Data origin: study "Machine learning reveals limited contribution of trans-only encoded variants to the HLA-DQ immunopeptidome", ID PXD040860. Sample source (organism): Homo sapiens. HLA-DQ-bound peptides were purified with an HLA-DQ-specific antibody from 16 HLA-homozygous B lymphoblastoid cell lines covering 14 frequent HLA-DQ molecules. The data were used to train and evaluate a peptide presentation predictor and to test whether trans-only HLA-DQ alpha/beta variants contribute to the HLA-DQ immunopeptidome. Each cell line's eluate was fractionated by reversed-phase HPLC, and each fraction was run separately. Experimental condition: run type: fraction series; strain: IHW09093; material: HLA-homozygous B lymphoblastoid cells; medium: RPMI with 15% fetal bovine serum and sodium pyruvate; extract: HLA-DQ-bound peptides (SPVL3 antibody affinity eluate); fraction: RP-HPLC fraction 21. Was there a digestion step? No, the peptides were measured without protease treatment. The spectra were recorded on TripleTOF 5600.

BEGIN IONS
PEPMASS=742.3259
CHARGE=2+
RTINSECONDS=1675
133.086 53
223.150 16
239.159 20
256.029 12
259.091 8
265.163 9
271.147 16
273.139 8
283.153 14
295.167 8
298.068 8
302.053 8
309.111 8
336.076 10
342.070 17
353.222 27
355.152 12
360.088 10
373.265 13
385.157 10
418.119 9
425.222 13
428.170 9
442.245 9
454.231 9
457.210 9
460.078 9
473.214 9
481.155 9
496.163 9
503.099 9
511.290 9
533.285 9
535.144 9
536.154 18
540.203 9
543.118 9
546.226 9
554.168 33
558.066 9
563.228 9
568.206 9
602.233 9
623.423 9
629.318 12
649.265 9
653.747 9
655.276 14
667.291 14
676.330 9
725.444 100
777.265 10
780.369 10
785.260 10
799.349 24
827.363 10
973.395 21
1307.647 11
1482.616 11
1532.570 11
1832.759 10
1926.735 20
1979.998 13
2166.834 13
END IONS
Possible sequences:
* DEEATGTIQEDYL, 90%
Modifications: none | Molecular formula: C62H94N14O28 | Precursor error: +0.7 ppm | Intensity explained: 8% | Observed mass: 1482.637 Da | Residues whose order the peaks leave open: D1-T5, G6-T7, Q9-D11, Y12-L13
Marked peaks:
- y2, 295.167
- b5, 546.226
- y5-18, 649.265
- y5, 667.291
- y6, 780.369
- b8-18, 799.349